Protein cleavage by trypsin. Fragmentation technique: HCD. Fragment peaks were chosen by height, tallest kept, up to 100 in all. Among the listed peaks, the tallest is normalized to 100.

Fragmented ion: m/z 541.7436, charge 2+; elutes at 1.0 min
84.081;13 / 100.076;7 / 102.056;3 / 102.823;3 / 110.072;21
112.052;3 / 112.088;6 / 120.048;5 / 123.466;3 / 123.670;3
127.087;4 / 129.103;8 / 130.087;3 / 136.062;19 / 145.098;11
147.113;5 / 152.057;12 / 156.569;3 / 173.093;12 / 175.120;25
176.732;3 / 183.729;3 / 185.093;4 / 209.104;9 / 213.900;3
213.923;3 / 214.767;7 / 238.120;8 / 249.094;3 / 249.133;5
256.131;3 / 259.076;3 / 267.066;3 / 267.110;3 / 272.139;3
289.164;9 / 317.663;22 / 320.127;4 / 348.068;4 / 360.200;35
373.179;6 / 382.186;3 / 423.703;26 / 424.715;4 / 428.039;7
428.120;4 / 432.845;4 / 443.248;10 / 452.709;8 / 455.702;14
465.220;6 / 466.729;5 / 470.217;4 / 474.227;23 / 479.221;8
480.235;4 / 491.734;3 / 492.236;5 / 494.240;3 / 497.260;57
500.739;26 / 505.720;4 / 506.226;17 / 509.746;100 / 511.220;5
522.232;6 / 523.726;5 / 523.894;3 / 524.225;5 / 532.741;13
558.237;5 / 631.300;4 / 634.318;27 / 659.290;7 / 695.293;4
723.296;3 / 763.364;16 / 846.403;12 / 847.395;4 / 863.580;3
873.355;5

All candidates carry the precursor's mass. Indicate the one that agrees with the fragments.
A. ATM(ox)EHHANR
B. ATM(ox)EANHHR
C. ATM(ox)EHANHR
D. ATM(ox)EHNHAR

The answer is A.

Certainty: almost certain
What each peak is: parent-CH4SO²⁺ = 509.746; y4 = 497.260; y3 = 360.200; y5 = 634.318; y7-CH4SO²⁺ = 423.703; y1 = 175.120; y8-CH4SO²⁺ = 474.227; y5²⁺ = 317.663; imm(H) = 110.072; y8²⁺ = 506.226; y6 = 763.364; y7²⁺ = 455.702; parent-H2O²⁺ = 532.741; b2 = 173.093; y7-CH4SO = 846.403; a2 = 145.098; y2 = 289.164; b6-CH4SO = 659.290; b5-CH4SO = 522.232; imm(R-NH3) = 112.088; y6-H2O²⁺ = 373.179; y4²⁺ = 249.133; y4-NH3 = 480.235; a6 = 695.293; b3 = 320.127; b3-CH4SO = 256.131; y6²⁺ = 382.186; b6 = 723.296; y2-NH3 = 272.139; imm(E) = 102.056